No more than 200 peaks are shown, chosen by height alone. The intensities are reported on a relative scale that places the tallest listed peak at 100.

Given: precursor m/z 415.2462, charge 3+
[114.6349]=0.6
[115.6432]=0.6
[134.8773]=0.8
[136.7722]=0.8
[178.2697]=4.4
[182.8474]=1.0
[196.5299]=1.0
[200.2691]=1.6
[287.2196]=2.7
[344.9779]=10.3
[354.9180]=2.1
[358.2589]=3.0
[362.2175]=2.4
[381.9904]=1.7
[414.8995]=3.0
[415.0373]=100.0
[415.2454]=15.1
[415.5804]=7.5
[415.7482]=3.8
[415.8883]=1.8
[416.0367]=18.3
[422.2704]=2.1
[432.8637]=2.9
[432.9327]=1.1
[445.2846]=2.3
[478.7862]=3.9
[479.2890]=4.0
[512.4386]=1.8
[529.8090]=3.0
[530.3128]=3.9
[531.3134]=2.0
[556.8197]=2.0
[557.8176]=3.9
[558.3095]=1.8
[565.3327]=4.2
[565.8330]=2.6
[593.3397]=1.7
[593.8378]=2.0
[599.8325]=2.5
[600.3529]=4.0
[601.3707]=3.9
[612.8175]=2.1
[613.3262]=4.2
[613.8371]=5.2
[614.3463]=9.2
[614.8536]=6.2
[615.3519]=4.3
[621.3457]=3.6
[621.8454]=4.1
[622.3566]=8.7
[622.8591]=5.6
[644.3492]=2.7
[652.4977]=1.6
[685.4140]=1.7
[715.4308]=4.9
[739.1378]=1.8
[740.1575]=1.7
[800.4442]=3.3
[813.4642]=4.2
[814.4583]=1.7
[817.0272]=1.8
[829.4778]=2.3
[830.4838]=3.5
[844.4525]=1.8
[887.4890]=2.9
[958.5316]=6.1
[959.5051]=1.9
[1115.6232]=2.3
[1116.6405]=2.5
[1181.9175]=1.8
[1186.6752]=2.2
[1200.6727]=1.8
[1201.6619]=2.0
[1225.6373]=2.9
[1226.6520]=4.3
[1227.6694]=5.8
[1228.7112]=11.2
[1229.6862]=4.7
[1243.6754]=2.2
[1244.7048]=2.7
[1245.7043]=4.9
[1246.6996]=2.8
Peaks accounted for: z5 at 530.3128; z6 +N at 644.3492; z7 +R at 800.4442; z8 +S at 887.4890; z9 +A at 958.5316; z10^2 +R at 557.8176; b10^2 at 556.8197; c2 +IR at 287.2196; c3 +A at 358.2589; c4 +S at 445.2846; c6 +RN at 715.4308; c7^2 +K at 422.2704; c8^2 +N at 479.2890; c9^2 +T at 529.8090; c10^2 +A at 565.3327; z5+1 at 531.3134; parent^3 at 415.2454; parent^3 13C at 415.5804; c10^2 13C at 565.8330
Ranked matches: {"IRASRNKNTAL": "99%"}
Mods: none
Molecular formula: C51H94N20O16
Calculated mass: 1242.7157 Da
Bonds covered: 10 of 10
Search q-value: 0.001
Protein: RNA-binding protein MEX3B (MEX3B, Q6ZN04)
Location: 137-147
Stretches of unproven order: none

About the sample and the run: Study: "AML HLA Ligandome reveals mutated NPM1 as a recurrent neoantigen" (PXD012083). Sample organism: Homo sapiens. Experimental condition: clinical group: acute myeloid leukemia; extract: HLA-bound peptides (immunoprecipitation). No protease was used to prepare these peptides. The technique used to fragment the peptides was EThcD.